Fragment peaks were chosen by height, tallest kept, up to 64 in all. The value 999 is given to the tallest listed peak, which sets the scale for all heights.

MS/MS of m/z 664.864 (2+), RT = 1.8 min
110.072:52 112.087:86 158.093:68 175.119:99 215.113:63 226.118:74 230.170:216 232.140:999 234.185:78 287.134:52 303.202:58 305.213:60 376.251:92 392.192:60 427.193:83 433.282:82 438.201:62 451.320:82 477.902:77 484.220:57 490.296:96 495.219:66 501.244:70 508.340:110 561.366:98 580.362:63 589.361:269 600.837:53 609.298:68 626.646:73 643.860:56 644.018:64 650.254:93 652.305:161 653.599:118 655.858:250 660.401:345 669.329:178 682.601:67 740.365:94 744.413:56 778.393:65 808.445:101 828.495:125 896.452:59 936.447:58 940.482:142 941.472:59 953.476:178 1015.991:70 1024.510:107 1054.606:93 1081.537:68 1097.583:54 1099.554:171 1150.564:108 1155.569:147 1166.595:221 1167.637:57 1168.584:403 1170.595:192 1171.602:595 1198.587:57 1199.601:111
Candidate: [+304.2071]-AGGVAPAGPDGR (very high)
Mods: a TMTpro tag on the N-terminus | Formula: C50[13C]7H94N16[15N]2O18 | Calculated mass: 1327.7169 Da | Bonds covered: 8 of 11 | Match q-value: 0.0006 | Source protein: Kelch repeat and BTB domain-containing protein 11 (KBTBD11, O94819) | Protein positions: 364-375 | Protein's organism: Homo sapiens
Fragment assignments:
175.119,y_1
232.140,y_2
501.244,y_5
669.329,y_7
740.365,y_8
896.452,y_10
953.476,y_11
376.251,b_1
490.296,b_3
589.361,b_4
660.401,b_5
828.495,b_7
1097.583,b_10
158.093,y_1-NH3
215.113,y_2-NH3
427.193,y_4-NH3
484.220,y_5-NH3
652.305,y_7-NH3
936.447,y_11-NH3
561.366,a_4
655.858,prec-H2O++
226.118,internal PAG
438.201,internal PAGPD
495.219,internal PAGPDG
112.087,imm(R-NH3)
305.213,tag ion

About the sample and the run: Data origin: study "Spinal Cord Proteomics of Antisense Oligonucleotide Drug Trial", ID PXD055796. The sample under study is from Homo sapiens. Digestion was done with trypsin. Run on Orbitrap Astral, fragmented with HCD.